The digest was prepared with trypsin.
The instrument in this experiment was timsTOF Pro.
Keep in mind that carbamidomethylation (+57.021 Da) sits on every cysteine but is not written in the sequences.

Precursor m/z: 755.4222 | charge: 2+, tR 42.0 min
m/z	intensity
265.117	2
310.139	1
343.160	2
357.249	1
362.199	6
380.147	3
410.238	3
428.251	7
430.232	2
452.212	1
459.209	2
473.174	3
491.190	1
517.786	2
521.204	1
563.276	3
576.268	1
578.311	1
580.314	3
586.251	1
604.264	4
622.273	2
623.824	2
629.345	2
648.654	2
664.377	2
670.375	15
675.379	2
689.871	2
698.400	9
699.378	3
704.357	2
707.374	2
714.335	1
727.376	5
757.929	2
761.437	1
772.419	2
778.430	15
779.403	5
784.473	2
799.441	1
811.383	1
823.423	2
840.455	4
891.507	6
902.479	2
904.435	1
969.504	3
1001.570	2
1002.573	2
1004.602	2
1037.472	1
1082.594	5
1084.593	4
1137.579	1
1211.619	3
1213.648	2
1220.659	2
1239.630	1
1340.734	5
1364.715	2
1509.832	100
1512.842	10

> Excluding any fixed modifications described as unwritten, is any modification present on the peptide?
Nope.

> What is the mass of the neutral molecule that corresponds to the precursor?
The m/z less the proton mass (1.00728), all multiplied by 2, is 1508.830 Da.

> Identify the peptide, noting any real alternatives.
* LGKELELFAFSQK: 99%

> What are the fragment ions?
1509.83 parent | 670.38 b6 | 428.25 b4 | 362.20 y3 | 727.38 y6 | 1082.59 y9 | 840.46 y7 | 563.28 y5-NH3 | 410.24 b4-H2O | 1211.62 y10 | 969.50 y8 | 580.31 y5 | 689.87 y12-H2O²⁺ | 1002.57 b9 13C | 1001.57 b9 | 823.42 y7-NH3

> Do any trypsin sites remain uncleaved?
1, on the C-terminal side of K3.